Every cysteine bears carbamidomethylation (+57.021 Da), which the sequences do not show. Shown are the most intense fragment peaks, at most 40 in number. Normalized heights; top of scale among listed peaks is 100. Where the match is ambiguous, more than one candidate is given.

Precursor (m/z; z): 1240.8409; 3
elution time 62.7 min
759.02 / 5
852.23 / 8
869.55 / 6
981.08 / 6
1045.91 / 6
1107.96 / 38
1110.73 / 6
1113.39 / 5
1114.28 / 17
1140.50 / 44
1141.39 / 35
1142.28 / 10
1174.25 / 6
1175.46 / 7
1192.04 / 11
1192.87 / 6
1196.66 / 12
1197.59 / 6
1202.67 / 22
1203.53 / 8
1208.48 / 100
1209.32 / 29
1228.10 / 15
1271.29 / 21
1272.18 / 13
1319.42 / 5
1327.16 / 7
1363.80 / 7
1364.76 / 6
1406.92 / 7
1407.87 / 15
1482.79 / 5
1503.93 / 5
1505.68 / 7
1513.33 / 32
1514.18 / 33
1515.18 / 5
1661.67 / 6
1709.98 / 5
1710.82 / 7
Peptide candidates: {"NST[Phospho]PSEPDSGQGPPAEEEEGEEEAAKEEAEAQGVR": "weak", "NSTPS[Phospho]EPDSGQGPPAEEEEGEEEAAKEEAEAQGVR": "very weak", "NS[Phospho]TPSEPDSGQGPPAEEEEGEEEAAKEEAEAQGVR": "very weak"}
Too few site-determining ions to place the modification firmly.
Organism: Mus musculus
Annotation for the leading candidate: {"y14^2": 759.02, "y18^2": 981.08, "parent-H3PO4^3": 1208.48, "y24^2": 1271.29, "y26^2": 1363.80, "b29-H3PO4^2": 1482.79, "y29^2": 1513.33}

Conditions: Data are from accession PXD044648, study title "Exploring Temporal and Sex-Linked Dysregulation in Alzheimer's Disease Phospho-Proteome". Organism: Mus musculus. Conditions of this sample: material: hippocampus; time: 9 months of age; extract: TiO2-enriched phosphopeptides. Cleavage enzyme: trypsin. Setup: LTQ Orbitrap Elite, CID. Fragment masses are of low resolution, good to about 0.5 m/z.